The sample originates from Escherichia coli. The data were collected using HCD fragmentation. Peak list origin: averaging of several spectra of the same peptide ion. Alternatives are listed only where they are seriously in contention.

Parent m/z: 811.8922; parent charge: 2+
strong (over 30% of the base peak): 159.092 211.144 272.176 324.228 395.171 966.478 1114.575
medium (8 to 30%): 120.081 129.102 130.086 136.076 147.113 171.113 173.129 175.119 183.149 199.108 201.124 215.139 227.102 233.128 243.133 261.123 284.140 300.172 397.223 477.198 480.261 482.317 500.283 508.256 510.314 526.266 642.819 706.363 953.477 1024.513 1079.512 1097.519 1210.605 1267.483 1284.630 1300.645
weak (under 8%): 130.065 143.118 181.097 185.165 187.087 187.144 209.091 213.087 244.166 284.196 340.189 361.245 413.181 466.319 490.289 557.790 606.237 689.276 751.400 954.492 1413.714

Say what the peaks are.
147.113: y1
361.245: y3
490.289: y4
706.363: y6
966.478: y8
1097.519: y9
1210.605: y10
227.102: b2
413.181: b3
526.266: b4
129.102: y1-H2O
130.086: y1-NH3
1079.512: y9-H2O
209.091: b2-H2O
395.171: b3-H2O
508.256: b4-H2O
199.108: a2
187.144: int TL-CO
215.139: int TL
233.128: int PY-CO
261.123: int PY
272.176: int WL-CO
284.140: int PW
300.172: int WL
397.223: int PWL
477.198: int PYTD
606.237: int PYTDE
136.076: imm(Y)
159.092: imm(W)

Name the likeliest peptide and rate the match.
EPWLMPYTDETLK (99%)

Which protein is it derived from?
Ferrochelatase (hemH, P23871), residues 240 to 252.